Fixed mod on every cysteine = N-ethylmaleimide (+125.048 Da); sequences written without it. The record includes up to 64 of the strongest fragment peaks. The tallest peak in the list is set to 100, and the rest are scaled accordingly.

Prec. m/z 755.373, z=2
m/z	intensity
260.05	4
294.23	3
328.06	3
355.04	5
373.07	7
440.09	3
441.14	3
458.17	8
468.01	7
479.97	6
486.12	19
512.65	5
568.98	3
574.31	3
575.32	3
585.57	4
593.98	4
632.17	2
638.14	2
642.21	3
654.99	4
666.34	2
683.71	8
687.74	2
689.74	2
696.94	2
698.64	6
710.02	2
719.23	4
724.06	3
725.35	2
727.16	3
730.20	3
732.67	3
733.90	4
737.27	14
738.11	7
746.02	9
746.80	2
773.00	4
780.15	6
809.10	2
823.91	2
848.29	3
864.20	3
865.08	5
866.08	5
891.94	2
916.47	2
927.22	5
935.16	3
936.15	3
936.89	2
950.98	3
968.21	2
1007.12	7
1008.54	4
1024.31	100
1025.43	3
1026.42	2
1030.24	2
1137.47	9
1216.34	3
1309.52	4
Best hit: LSGDLPFWNGEFK (0.99)
Mods: none
Calculated mass: 1508.7300 Da
Explained intensity: 56%
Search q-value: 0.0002
Measured neutral mass: 1508.731 Da
Residues whose order the peaks leave open: L1-S2, G3-D4, G10-E11, F12-K13
Annotated peaks: {"355.04": "b4-H2O", "373.07": "b4", "458.17": "a5", "468.01": "b5-H2O", "479.97": "y4", "486.12": "b5", "593.98": "y5", "730.20": "b7", "746.02": "precursor-H2O²⁺", "780.15": "y6", "916.47": "b8", "927.22": "y7", "1024.31": "y8", "1025.43": "y8 isotope", "1030.24": "b9", "1137.47": "y9", "1216.34": "b11", "1309.52": "y11"}

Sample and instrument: The peptides result from digestion with trypsin. Setup: Orbitrap Fusion Lumos, CID. MS2 resolution: low (0.5 m/z tolerance).